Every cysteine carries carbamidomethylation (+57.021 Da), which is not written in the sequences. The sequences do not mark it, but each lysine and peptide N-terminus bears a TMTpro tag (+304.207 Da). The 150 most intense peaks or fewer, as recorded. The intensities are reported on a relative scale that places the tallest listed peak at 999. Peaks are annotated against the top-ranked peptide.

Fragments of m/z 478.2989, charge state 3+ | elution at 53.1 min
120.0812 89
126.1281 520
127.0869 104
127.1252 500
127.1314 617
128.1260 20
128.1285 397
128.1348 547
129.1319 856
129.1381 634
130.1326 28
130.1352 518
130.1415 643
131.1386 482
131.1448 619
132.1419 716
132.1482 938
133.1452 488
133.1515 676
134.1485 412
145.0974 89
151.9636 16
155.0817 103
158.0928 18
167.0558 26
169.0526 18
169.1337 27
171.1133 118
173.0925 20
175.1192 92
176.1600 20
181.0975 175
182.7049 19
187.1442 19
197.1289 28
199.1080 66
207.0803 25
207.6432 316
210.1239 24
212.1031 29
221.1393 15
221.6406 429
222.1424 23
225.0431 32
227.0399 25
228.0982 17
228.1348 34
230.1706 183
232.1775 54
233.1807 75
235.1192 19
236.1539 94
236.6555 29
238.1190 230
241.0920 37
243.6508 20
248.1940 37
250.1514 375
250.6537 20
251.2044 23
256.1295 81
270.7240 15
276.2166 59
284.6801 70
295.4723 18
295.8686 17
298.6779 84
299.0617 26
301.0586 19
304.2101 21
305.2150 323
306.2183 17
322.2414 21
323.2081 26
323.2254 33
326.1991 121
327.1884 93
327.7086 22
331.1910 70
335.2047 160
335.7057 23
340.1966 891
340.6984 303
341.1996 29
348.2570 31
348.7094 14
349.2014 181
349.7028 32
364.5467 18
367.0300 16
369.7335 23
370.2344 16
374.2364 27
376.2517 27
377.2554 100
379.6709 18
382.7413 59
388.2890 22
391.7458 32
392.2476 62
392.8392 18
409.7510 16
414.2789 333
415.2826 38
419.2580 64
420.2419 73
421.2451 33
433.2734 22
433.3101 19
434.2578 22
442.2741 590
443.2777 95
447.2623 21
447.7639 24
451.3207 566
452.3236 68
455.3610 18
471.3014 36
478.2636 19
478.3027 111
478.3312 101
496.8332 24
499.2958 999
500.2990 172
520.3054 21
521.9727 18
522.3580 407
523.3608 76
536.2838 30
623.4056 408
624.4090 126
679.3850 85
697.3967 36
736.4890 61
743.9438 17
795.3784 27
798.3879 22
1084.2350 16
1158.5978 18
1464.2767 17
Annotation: y1 (451.3207), y2 (522.3580), y3 (623.4056), y4 (736.4890), b1 (442.2741), b1 2+ (221.6406), b2 (499.2958), b2 2+ (250.1514), b3 2+ (298.6779), b4 (697.3967), b4 2+ (349.2014), y1-H2O (433.3101), b4-H2O (679.3850), b4-H2O 2+ (340.1966), b6-H2O 2+ (447.2623), a1 (414.2789), a2 (471.3014), int(GP-CO) (127.0869), int(TA-CO) (145.0974), int(GP) (155.0817), int(PT-CO) (171.1133), int(TA) (173.0925), int(PT-H2O) (181.0975), int(PT) (199.1080), int(GPT-H2O) (238.1190), int(GPT) (256.1295), whole tag (305.2150), reporter ion (126.1281), reporter ion (127.1252), reporter ion (127.1314), reporter ion (128.1260), reporter ion (128.1285), reporter ion (128.1348), reporter ion (129.1319), reporter ion (129.1381), reporter ion (130.1326), reporter ion (130.1352), reporter ion (130.1415), reporter ion (131.1386), reporter ion (131.1448), reporter ion (132.1419), reporter ion (132.1482), reporter ion (133.1452), reporter ion (133.1515), reporter ion (134.1485), b1 2+ M+1 (222.1424), b2 2+ M+1 (250.6537), whole tag M+1 (306.2183), b4-H2O 2+ M+1 (340.6984), b4-H2O 2+ M+2 (341.1996), b4 2+ M+1 (349.7028), a1 M+1 (415.2826), b1 M+1 (443.2777), b6-H2O 2+ M+1 (447.7639), y1 M+1 (452.3236), b2 M+1 (500.2990), y2 M+1 (523.3608), y3 M+1 (624.4090)
Candidate: HGPTITAK (99%)
Chemical formula: C52[13C]14H111N13[15N]4O17 | Monoisotopic mass: 1431.8695 Da | Intensity explained: 84% | Bond coverage: 7 of 7 | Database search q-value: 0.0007 | Taxon: Rattus norvegicus | Neutral mass: 1431.875 Da | Residues whose order the peaks leave open: none

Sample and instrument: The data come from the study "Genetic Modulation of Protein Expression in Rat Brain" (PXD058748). The sample was sourced from Rattus norvegicus. Sample details: material: whole brain. Peptides were generated by digestion with trypsin. Peptides were fragmented with HCD and the spectra were recorded on Orbitrap Fusion.